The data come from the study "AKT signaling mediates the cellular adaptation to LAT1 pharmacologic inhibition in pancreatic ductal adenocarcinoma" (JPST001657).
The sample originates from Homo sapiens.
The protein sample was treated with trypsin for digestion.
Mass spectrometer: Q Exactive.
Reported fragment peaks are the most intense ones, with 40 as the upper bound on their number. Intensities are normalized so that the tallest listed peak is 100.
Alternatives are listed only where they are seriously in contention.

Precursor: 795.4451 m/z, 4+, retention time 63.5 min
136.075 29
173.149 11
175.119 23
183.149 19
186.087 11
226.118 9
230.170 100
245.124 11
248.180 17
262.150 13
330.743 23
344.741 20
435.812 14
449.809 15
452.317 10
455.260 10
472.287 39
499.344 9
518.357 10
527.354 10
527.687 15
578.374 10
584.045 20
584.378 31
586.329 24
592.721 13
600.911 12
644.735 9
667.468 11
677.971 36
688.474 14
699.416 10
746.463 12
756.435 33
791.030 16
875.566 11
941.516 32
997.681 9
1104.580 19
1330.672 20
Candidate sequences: {"(tmt)-TK(tmt)PIVK(tmt)PQTS(ph)PEYGQGINPISR picked at isotope +1": "probable", "(tmt)-TK(tmt)PIVK(tmt)PQT(ph)SPEYGQGINPISR picked at isotope +1": "unlikely"}
The site of the modification is ambiguous.
Calculated monoisotopic mass: 3176.7567 Da; Intensity explained: 71%; Bonds covered: 14 of 21; Organism: Homo sapiens; Observed mass: 3177.751 Da (M+1 peak); Residues the ladder does not order: T1-K2, P3-I4, P7-Q8, T9-S10, P11-E12, G14-Q15, P19-I20
Interpreted peaks (top candidate):
136.075 29 Y immonium
173.149 11 n/a
175.119 23 y1
183.149 19 n/a
186.087 11 internal-GQ
226.118 9 internal-PQ
230.170 100 cleaved tag
245.124 11 y2-NH3
248.180 17 n/a
262.150 13 y2
330.743 23 n/a
344.741 20 b2²⁺
435.812 14 n/a
449.809 15 b4²⁺
452.317 10 b6³⁺
455.260 10 y4-NH3
472.287 39 y4
499.344 9 b5²⁺
518.357 10 n/a
527.354 10 b8³⁺
527.687 15 b8³⁺ isotope
578.374 10 n/a
584.045 20 n/a
584.378 31 n/a
586.329 24 y5
592.721 13 n/a
600.911 12 n/a
644.735 9 n/a
667.468 11 internal-K(tmt)PIV
677.971 36 b6²⁺
688.474 14 b2
699.416 10 y6
746.463 12 n/a
756.435 33 y7
791.030 16 n/a
875.566 11 b10-H3PO4²⁺
941.516 32 y9
997.681 9 b5
1104.580 19 y10
1330.672 20 y12